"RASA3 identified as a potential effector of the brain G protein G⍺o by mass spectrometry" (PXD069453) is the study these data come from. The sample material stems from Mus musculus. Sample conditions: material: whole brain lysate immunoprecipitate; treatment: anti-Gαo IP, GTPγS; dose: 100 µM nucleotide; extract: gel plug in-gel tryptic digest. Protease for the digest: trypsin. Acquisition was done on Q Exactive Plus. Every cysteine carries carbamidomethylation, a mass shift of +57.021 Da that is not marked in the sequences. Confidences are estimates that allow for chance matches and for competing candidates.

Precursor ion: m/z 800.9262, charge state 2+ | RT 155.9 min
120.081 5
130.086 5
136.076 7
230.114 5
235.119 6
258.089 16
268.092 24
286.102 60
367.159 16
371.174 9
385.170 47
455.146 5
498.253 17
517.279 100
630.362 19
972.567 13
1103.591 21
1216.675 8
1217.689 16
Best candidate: (+42.01)-ENVIMTQILPCIK, probable, 85%
Modifications: acetylation on the N-terminus
Precursor mass error: +0.9 ppm
Explained intensity: 87%
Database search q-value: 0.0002
Source protein: Serine/threonine-protein phosphatase 2A 65 kDa regulatory subunit A alpha isoform (Ppp2r1a, Q76MZ3)
Taxon: Mus musculus
Residues whose order the peaks leave open: E1-N2, M5-I8, P10-K13
Explained peaks: 130.086 = y1-NH3, 230.114 = internal-TQ, 258.089 = internal-PC, 268.092 = b2-H2O, 286.102 = b2, 367.159 = b3-H2O, 371.174 = internal-LPC, 385.170 = b3, 498.253 = b4, 517.279 = y4, 630.362 = y5, 1103.591 = y9, 1216.675 = y10